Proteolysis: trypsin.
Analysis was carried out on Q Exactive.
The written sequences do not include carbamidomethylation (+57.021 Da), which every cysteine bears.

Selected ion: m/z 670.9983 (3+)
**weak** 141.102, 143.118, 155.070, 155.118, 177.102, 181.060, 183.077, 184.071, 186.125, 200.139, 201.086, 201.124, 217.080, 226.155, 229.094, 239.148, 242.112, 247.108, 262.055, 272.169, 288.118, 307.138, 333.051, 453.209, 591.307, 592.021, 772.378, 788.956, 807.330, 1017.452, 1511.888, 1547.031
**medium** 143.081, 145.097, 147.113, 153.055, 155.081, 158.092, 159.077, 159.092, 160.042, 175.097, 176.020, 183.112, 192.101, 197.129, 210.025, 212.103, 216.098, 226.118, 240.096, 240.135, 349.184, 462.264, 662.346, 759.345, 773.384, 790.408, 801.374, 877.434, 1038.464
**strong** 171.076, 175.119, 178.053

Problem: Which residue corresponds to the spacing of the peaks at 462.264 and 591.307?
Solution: The gap equals 129.043 and corresponds to glutamate (E), which has a residue mass of 129.043.

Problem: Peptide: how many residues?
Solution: 19 residues.

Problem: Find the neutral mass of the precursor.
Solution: It is 2009.973 Da, since (m/z − 1.00728) × 3 gives that value.

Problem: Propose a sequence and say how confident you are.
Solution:
#1 KATAAENDFSVSQAELSSR, probability 0.99

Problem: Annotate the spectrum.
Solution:
175.12  y1 +R
349.18  y3 +SS
175.10  y3²⁺
462.26  y4 +L
591.31  y5 +E
662.35  y6 +A
790.41  y7 +Q
877.43  y8 +S
200.14  b2 +KA
801.37  b8
158.09  y1-NH3
773.38  y7-NH3
183.11  b2-NH3
1017.45  b10-H2O

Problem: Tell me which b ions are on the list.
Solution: b2 and b8.

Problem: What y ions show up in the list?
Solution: y1, y3, y4, y5, y6, y7 and y8.

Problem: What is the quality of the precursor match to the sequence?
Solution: The error is +3.8 ppm, given a calculated m/z of 670.9957.